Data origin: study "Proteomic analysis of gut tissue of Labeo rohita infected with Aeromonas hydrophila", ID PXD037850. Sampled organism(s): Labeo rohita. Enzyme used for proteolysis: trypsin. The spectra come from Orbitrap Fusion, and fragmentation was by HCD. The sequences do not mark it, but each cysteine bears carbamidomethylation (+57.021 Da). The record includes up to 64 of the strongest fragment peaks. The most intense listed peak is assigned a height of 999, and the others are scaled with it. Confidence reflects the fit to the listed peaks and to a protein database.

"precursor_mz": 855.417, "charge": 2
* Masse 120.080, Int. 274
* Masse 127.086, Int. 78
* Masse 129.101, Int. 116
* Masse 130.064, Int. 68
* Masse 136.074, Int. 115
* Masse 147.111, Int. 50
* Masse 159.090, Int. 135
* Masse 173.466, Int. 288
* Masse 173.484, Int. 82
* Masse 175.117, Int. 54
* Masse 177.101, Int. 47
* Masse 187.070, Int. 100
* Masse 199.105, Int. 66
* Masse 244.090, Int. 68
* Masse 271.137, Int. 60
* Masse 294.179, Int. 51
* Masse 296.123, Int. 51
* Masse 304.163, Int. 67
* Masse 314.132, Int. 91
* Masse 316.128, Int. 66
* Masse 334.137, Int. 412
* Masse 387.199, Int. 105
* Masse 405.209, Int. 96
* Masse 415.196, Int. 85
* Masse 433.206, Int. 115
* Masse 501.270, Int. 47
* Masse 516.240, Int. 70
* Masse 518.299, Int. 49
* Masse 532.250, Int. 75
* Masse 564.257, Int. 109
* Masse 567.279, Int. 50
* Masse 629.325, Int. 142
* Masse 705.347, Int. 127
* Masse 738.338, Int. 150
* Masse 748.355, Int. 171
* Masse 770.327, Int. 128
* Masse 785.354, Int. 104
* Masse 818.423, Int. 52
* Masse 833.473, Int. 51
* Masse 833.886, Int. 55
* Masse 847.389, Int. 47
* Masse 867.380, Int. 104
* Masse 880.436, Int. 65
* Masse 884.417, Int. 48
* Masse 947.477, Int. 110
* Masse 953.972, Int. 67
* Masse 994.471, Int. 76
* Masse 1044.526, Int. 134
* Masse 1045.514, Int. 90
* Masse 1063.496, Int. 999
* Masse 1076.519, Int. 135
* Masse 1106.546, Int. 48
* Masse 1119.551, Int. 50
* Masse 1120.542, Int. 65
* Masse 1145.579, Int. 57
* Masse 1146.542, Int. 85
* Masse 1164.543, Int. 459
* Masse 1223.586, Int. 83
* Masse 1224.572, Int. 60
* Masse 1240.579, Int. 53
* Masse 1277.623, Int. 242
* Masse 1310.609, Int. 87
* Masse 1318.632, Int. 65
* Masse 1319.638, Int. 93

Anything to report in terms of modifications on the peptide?
The answer is no.

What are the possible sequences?
* EGFVLTPVEGNTGDFK	90%

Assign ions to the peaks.
1063.496 (y10), 1164.543 (y11), 334.137 (b3), 120.080 (Imm-F), 1277.623 (y12), 738.338 (y7), 629.325 (b6-H2O), 129.101 (y1-H2O), 433.206 (b4), 867.380 (y8), 187.070 (b2), 405.209 (a4), 1146.542 (y11-H2O), 415.196 (b4-H2O), 532.250 (y10++), 304.163 (GFV internal), 199.105 (TP internal), 316.128 (b3-H2O), 294.179 (y2), 567.279 (y5), 147.111 (y1)
Probably mixed in: AHDGGIYAVSWSPDSTQLISASGDK, 3+, precursor 854.74. Ions: 564.257 (y6), 785.354 (b8), 884.417 (b9), 1318.632 (y13)